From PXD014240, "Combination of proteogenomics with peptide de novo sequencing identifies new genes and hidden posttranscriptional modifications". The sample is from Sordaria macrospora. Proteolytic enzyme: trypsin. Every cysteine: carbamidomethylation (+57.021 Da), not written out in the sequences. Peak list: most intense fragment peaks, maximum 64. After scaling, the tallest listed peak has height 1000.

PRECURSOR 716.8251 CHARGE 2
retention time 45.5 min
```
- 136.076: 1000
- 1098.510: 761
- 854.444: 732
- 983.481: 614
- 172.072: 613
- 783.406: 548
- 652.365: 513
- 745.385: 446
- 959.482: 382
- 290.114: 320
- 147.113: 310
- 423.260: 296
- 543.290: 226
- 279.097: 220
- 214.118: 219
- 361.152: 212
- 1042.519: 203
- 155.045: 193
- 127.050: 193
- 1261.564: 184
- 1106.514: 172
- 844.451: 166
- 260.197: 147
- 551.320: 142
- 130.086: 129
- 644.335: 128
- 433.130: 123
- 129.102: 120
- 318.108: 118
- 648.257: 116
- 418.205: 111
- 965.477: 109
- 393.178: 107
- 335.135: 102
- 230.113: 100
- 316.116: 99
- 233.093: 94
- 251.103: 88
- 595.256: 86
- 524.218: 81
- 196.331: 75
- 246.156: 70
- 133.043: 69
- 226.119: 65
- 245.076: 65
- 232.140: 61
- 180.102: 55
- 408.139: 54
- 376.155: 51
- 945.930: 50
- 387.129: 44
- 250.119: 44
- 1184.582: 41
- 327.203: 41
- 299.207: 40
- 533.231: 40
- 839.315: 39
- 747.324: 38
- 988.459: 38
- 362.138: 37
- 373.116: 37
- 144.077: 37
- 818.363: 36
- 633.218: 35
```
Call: GNYDEAMTQYIK
ID confidence: firm, 99%
Other candidates: none
Modifications: none | Calculated mass: 1431.6340 Da | Explained intensity: 65% | Taxon: Sordaria macrospora | Residues the ladder does not order: G1-N2
Identified fragments: 129.10 -> y1-H2O, 130.09 -> y1-NH3, 136.08 -> immonium Y, 144.08 -> a2, 147.11 -> y1, 155.05 -> b2-NH3, 172.07 -> b2, 230.11 -> internal TQ, 245.08 -> internal DE, 251.10 -> internal YD-CO, 260.20 -> y2, 279.10 -> internal YD, 316.12 -> internal DEA, 318.11 -> b3-NH3, 335.14 -> b3, 361.15 -> internal MTQ, 393.18 -> internal TQY, 408.14 -> internal YDE, 423.26 -> y3, 524.22 -> internal MTQY, 551.32 -> y4, 633.22 -> b6-NH3, 652.37 -> y5, 783.41 -> y6, 854.44 -> y7, 965.48 -> y8-H2O, 983.48 -> y8, 1098.51 -> y9
Probable co-eluting peptide: GGVIM(+15.99)DVTTPAEAR (2+, m/z 716.86): 214.12 -> b3, 246.16 -> y2, 327.20 -> b4, 543.29 -> y5, 644.34 -> y6, 745.39 -> y7, 844.45 -> y8, 959.48 -> y9, 1106.51 -> y10